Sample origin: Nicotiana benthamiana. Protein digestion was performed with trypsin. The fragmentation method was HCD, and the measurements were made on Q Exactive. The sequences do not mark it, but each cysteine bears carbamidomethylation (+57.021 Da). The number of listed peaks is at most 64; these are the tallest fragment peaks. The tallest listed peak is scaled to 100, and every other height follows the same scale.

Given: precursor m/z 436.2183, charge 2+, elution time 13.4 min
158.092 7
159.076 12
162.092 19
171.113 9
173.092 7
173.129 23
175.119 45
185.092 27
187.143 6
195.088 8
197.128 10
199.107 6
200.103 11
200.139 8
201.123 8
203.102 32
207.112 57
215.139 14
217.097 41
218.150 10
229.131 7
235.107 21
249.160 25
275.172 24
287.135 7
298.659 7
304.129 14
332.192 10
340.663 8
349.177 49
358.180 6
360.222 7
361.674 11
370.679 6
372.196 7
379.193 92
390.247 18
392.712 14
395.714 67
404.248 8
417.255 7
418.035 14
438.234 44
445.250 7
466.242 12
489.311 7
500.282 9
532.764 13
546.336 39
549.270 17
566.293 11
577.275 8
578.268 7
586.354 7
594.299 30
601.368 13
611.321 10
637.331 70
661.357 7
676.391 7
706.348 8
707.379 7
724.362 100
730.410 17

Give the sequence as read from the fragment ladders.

The neutral mass of the precursor (m/z 436.2183, 2+) is 870.422 Da.

y series, read from the C-terminus, beginning at water plus a proton (19.018):
y2 218.150: +199.132 = tentatively A + K, order unknown
y3 275.172: +57.022 = G
y4 438.234: +163.062 = Y
y5 566.293: +128.059 = Q
y6 637.331: +71.038 = A
y7 724.362: +87.031 = S
Mass difference, last y ion to MH+: 147.07 = F

Together the steps give FSAQYG{199.132}, with each open stretch written as its mass.

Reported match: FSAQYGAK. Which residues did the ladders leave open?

199.132 Da is AK, whose residues add up to 199.132.
The peptide's calculated mass is 870.424 Da.

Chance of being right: 0.99
Explained peaks: 218.15 y2, 275.17 y3, 438.23 y4, 566.29 y5, 637.33 y6, 724.36 y7, 235.11 b2, 200.14 y2-H2O, 201.12 y2-NH3, 549.27 y5-NH3, 706.35 y7-H2O, 217.10 b2-H2O, 207.11 a2, 287.14 int. SAQ